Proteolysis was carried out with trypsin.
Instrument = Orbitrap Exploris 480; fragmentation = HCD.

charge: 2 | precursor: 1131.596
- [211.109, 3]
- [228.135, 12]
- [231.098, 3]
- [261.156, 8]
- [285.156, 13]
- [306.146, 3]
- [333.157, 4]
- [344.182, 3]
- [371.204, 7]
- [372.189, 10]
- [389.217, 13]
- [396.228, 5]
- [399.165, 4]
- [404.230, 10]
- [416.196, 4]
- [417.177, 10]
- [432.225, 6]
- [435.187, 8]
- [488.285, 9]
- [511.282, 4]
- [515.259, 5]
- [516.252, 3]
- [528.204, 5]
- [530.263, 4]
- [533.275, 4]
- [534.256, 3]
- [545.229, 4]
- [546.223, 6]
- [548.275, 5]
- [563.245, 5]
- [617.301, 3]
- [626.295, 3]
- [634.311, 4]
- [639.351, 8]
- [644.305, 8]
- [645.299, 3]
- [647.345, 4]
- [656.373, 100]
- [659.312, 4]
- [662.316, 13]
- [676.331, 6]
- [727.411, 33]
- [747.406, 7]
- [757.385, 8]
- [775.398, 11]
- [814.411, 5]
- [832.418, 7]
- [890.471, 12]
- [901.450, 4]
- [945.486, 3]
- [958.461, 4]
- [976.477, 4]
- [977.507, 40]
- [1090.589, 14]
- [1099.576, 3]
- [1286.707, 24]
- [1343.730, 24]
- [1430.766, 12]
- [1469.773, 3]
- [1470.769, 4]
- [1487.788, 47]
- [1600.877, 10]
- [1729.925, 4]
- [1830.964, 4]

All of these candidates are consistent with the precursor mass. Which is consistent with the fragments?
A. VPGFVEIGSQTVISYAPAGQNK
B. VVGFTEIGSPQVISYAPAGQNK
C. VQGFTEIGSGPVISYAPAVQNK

It is C, VQGFTEIGSGPVISYAPAVQNK. Matched b and y ions stand at 2 for A, 3 for B and 23 for C.

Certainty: 99%
Peak annotations:
261.16,y2
389.22,y3
488.29,y4
656.37,y6
727.41,y7
890.47,y8
977.51,y9
1090.59,y10
1286.71,y12
1343.73,y13
1430.77,y14
1487.79,y15
1600.88,y16
1729.93,y17
1830.96,y18
228.14,b2
285.16,b3
432.23,b4
533.28,b5
662.32,b6
775.40,b7
832.42,b8
976.48,b10
371.20,y3-H2O
372.19,y3-NH3
639.35,y6-NH3
1469.77,y15-H2O
1470.77,y15-NH3
211.11,b2-NH3
515.26,b5-H2O
516.25,b5-NH3
644.31,b6-H2O
757.39,b7-H2O
814.41,b8-H2O
901.45,b9-H2O
958.46,b10-H2O
404.23,a4
747.41,a7
231.10,int. TE
306.15,int. GFT
333.16,int. QGF
344.18,int. TEI
396.23,int. PAVQ
435.19,int. GFTE